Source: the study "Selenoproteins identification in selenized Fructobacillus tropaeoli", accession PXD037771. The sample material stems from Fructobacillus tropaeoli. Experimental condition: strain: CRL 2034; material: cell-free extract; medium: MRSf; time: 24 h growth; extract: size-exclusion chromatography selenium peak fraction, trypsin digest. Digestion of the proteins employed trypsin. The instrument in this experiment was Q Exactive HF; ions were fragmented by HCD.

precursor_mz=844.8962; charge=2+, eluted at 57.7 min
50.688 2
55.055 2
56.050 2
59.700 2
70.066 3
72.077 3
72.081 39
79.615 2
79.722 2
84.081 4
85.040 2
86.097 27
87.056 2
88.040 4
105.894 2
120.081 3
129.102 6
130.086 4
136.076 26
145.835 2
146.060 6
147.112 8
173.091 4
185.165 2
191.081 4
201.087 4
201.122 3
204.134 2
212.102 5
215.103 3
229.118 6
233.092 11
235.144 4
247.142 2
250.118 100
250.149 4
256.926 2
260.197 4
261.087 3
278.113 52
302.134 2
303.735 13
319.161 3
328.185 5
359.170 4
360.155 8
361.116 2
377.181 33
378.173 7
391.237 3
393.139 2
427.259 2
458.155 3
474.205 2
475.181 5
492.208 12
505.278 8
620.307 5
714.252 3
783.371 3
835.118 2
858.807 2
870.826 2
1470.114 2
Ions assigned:
y1 +K: 147.112
y2 +L: 260.197
y3 +M: 391.237
y4 +N: 505.278
y5 +D: 620.307
y6 +Y: 783.371
b2 +NY: 278.113
b3 +V: 377.181
b4 +D: 492.208
y1-H2O: 129.102
y1-NH3: 130.086
b2-NH3: 261.087
b3-H2O: 359.170
b3-NH3: 360.155
b4-NH3: 475.181
a1: 87.056
a2: 250.118
internal-TA: 173.091
internal-AE: 201.087
internal-DI-CO: 201.122
internal-VD: 215.103
internal-DI: 229.118
internal-TAE: 302.134
internal-VDI: 328.185
internal-DNM: 361.116
internal-YDN: 393.139
internal-DNML: 474.205
immonium V: 72.081
immonium K-NH3: 84.081
immonium L/I: 86.097
immonium D: 88.040
immonium Y: 136.076
Interpretation: NYVDITAEYDNMLK (prob. 0.99)
Modifications: none; Elemental formula: C74H113N17O26S; Calculated mass: 1687.7763 Da; Error: +0.9 ppm; Bond coverage: 9 of 13; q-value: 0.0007; Source protein: Ribonucleoside-diphosphate reductase (FTRO_0060910, A0A3F3H4H7); Residues: 319-332; Organism: Fructobacillus tropaeoli; Observed mass: 1687.778 Da